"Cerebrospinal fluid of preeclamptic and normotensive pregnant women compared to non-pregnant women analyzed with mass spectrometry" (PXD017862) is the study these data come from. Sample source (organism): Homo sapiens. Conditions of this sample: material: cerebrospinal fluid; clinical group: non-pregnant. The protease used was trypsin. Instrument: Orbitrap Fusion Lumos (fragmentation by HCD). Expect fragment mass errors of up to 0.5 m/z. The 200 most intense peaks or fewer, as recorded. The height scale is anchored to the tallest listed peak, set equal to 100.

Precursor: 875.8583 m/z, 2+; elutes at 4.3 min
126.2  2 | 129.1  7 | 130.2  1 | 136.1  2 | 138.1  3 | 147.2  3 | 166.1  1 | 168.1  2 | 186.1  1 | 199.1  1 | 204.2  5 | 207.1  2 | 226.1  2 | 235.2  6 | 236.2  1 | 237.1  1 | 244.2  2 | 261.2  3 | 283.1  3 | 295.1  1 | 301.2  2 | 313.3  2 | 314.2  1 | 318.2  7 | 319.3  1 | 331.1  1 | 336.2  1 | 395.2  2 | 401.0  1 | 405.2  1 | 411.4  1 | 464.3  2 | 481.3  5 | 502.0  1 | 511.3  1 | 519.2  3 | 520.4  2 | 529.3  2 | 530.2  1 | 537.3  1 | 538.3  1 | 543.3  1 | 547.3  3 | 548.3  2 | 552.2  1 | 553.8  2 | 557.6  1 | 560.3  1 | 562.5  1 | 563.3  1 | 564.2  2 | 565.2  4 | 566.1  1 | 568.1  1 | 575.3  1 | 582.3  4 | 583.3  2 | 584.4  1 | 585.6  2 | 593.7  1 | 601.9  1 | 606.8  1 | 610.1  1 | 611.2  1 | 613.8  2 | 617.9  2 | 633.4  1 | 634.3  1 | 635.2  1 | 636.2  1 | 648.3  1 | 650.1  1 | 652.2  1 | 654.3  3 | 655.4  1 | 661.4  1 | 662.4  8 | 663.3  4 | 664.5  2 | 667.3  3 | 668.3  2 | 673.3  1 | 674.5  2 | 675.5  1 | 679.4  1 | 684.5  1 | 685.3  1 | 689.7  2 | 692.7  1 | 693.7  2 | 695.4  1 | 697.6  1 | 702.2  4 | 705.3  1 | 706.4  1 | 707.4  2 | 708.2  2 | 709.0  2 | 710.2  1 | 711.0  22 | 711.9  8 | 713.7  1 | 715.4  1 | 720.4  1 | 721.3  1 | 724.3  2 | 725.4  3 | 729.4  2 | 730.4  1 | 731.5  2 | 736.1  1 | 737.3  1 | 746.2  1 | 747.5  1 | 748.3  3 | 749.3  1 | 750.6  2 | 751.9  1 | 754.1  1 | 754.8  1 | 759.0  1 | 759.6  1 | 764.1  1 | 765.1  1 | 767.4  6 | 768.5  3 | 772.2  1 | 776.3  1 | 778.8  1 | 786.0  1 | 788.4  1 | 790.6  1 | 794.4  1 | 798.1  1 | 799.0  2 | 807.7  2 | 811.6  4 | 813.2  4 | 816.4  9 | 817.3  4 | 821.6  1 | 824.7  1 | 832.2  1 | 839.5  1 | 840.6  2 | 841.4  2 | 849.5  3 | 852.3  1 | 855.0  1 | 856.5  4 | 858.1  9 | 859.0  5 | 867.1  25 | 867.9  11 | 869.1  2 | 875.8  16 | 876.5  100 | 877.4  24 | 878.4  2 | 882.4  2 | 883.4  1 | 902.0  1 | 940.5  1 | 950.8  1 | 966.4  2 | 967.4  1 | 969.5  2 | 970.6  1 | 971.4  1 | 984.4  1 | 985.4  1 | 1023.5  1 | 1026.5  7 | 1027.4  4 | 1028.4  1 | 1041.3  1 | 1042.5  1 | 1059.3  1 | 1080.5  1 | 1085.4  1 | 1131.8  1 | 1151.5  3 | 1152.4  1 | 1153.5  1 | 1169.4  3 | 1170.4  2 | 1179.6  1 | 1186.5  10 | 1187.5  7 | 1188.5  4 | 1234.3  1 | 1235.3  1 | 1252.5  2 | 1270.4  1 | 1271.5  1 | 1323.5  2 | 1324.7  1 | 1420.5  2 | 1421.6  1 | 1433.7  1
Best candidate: ESNPHC(+57.02)GSDGQTYGNK
Probability: 0.99
Alternative assignments: -
Calculated mass: 1749.7013 Da
Error: +0.4 ppm
Intensity explained: 30%
Backbone bonds with an ion: 14 of 15
From protein: Serine protease inhibitor Kazal-type 6 (SPINK6, Q6UWN8)
Identified fragments: 147.2 y1+; 261.2 y2+; 318.2 y3+; 481.3 y4+; 582.3 y5+; 767.4 y7+; 882.4 y8+; 969.5 y9+; 1026.5 y10+; 1186.5 y11+; 1323.5 y12+; 662.4 y12++; 711.0 y13++; 811.6 y15++; 331.1 b3+; 565.2 b5+; 725.4 b6+; 984.4 b9+; 1041.3 b10+; 1169.4 b11+; 1270.4 b12+; 129.1 y1-H2O+; 244.2 y2-NH3+; 301.2 y3-NH3+; 464.3 y4-NH3+; 199.1 b2-H2O+; 313.3 b3-H2O+; 547.3 b5-H2O+; 707.4 b6-H2O+; 852.3 b8-NH3+; 966.4 b9-H2O+; 1151.5 b11-H2O+; 1252.5 b12-H2O+; 841.4 a8+; 867.1 parent-H2O++; 136.1 imm. Y; 566.1 b5+ 13C; 768.5 y7+ 13C; 883.4 y8+ 13C; 970.6 y9+ 13C; 1027.4 y10+ 13C; 1187.5 y11+ 13C; 1324.7 y12+ 13C